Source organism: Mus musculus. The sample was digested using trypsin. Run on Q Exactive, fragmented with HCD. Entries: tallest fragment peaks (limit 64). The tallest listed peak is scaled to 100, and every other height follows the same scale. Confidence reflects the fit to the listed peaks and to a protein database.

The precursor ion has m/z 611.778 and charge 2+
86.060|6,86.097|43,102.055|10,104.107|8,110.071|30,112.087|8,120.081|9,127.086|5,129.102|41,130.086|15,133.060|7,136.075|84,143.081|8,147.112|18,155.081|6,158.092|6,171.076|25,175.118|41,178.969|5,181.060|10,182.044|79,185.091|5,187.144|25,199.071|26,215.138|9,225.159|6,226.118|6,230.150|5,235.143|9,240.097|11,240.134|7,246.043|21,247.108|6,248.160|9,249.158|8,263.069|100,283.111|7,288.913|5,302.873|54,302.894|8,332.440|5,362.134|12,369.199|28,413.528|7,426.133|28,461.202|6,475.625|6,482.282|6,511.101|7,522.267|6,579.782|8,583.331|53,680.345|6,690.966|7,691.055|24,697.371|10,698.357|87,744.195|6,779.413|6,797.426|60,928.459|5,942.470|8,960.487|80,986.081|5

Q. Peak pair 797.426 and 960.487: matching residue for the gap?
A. Difference 163.061, in line with tyrosine (Y) (residue mass 163.063).

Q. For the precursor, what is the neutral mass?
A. 1221.541 Da = 2 × (m/z − 1.00728).

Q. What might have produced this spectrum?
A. {"DM(+15.99)YVN(+0.98)TIGHR": "99%"}

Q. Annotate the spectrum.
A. 86.097 imm. L/I, 110.071 imm. H, 112.087 imm. R-NH3, 136.075 imm. Y, 158.092 y1-NH3, 175.118 y1, 187.144 int TI-CO, 199.071 b2-CH4SO, 215.138 int TI, 263.069 b2, 362.134 b3-CH4SO, 369.199 y3, 426.133 b3, 461.202 b4-CH4SO, 482.282 y4, 579.782 parent-CH4SO 2+, 583.331 y5, 680.345 y6-H2O, 698.357 y6, 779.413 y7-H2O, 797.426 y7, 942.470 y8-H2O, 960.487 y8

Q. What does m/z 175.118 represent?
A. You are looking at y1 at m/z 175.118, which corresponds to the last residue (R), charge 1+.